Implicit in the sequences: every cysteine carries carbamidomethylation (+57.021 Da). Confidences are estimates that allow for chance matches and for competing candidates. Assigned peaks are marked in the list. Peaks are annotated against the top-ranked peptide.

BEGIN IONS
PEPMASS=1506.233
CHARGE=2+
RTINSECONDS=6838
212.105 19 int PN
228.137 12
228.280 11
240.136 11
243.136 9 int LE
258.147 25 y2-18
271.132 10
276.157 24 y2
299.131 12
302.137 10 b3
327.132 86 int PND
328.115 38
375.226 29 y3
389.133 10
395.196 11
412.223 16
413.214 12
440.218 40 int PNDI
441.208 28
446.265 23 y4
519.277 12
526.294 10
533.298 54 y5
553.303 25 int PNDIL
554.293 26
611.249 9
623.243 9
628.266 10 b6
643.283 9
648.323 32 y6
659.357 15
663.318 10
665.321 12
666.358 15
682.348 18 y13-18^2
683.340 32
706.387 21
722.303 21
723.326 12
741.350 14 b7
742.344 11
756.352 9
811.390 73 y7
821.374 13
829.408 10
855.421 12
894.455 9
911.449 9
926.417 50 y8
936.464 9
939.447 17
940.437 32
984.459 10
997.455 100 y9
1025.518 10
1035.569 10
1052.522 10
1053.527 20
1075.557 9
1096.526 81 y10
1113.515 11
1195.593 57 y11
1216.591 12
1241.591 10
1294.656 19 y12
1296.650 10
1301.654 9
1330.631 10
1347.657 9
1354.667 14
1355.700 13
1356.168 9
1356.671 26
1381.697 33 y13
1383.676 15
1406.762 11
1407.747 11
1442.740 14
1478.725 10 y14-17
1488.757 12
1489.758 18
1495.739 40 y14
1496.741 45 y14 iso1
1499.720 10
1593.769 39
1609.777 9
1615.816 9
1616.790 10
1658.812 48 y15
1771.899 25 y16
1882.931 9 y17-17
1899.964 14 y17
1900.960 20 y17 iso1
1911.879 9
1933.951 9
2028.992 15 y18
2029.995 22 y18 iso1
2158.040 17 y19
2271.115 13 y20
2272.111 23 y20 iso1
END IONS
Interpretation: SDVPNDILEEQLYNSVVVADYDSAVEK, probability 0.99
Elemental formula: C131H203N31O50; Theoretical neutral mass: 3010.4295 Da; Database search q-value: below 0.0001; Order not fixed by the main ion series: S1-V3, P4-D6, E26-K27

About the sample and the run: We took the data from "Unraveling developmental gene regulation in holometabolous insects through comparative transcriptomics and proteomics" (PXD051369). organism=Bombyx mori. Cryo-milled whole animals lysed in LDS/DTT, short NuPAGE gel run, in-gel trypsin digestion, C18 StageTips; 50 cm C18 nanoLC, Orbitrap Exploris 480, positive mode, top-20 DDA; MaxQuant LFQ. Sample details: material: whole animal; time: egg, freshly laid (white); stage: egg. Peptides were generated by digestion with trypsin. The peptide ions were fragmented by HCD; the mass spectrometer was Orbitrap Exploris 480.